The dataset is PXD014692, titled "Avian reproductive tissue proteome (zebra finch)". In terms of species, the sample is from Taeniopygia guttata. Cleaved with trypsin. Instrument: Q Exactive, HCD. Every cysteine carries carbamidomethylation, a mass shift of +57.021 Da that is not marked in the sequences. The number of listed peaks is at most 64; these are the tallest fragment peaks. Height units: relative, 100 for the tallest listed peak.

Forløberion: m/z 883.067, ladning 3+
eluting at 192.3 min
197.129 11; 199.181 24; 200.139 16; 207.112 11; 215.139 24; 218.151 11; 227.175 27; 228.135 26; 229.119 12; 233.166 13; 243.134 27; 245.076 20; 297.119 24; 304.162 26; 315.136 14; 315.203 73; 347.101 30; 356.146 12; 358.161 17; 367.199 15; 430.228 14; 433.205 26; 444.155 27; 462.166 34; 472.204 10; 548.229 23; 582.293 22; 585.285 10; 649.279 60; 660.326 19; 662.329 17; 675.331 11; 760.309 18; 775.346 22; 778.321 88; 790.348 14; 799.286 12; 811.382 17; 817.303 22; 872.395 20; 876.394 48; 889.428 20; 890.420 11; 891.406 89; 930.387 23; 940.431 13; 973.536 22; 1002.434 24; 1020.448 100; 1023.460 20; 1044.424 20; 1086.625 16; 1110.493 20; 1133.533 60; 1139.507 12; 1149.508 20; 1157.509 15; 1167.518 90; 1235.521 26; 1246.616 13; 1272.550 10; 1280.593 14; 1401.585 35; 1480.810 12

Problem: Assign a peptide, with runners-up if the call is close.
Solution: EGQM(ox)PEELNLDELLELETDEER (99%)

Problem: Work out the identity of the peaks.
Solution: 199.18 [internal LL-CO], 200.14 [internal LN-CO], 215.14 [internal EL-CO], 227.18 [internal LL], 228.14 [internal LN], 229.12 [internal LD], 243.13 [internal EL], 245.08 [internal DE], 297.12 [b3-H2O], 304.16 [y2], 356.15 [internal PEE], 358.16 [internal LDE], 433.21 [y3], 444.16 [b4-H2O], 462.17 [b4], 472.20 [internal NLDE], 548.23 [y4], 649.28 [y5], 760.31 [y6-H2O], 778.32 [y6], 799.29 [b7-H2O], 817.30 [b7], 891.41 [y7], 930.39 [b8], 1002.43 [y8-H2O], 1020.45 [y8], 1044.42 [b9], 1133.53 [y9], 1139.51 [b10-H2O], 1157.51 [b10], 1246.62 [y10], 1272.55 [b11], 1401.59 [b12]
Likely interfering peptide: LFNNWDVCADMIGSFTDTEDPAK [z=3] - 218.15 [y2], 315.20 [y3], 430.23 [y4], 775.35 [y7], 790.35 [b6], 876.39 [y8], 1023.46 [y9], 1110.49 [y10], 1167.52 [y11], 1235.52 [b10], 1280.59 [y12]